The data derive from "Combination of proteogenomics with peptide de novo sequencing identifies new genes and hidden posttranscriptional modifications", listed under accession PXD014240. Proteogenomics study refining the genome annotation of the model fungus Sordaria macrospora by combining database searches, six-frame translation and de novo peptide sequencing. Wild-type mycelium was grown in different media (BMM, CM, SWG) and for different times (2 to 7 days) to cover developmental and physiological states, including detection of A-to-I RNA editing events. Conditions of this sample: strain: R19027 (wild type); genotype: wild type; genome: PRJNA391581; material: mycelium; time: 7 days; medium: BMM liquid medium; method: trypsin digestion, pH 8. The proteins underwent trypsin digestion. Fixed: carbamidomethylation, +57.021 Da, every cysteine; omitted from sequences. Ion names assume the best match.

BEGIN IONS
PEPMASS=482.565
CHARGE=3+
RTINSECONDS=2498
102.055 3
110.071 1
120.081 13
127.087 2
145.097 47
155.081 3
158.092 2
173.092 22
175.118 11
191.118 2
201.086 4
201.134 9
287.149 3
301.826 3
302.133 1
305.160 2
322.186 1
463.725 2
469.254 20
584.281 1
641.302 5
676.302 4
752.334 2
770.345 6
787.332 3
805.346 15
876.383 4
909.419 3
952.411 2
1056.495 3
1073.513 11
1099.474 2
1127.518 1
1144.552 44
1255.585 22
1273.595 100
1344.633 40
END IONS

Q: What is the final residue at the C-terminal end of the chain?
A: Arginine (R).

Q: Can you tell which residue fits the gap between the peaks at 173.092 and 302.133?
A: Gap 129.041: glutamate (E), residue mass 129.043.

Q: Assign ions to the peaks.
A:
ion	m/z
y1 +R	175.118
y2 +F	322.186
y3 +F	469.254
y4 +D	584.281
y5 +G	641.302
y6 +E	770.345
y7^2+ +R	463.725
y8 +F	1073.513
y9 +A	1144.552
y10 +E	1273.595
y11 +A	1344.633
b2 +TA	173.092
b3 +E	302.133
y1-NH3	158.092
y2-NH3	305.160
y6-H2O	752.334
y7-NH3	909.419
y8-NH3	1056.495
y9-NH3	1127.518
y10-H2O	1255.585
b2-H2O	155.081
a2	145.097
internal-AE	201.086
immonium E	102.055
immonium F	120.081

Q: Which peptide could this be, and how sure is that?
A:
  TAEAFREGDFFR	99%

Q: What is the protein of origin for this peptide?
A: Uncharacterized protein (SMACR_08951, A0A8S8ZRW8), residues 194 to 205.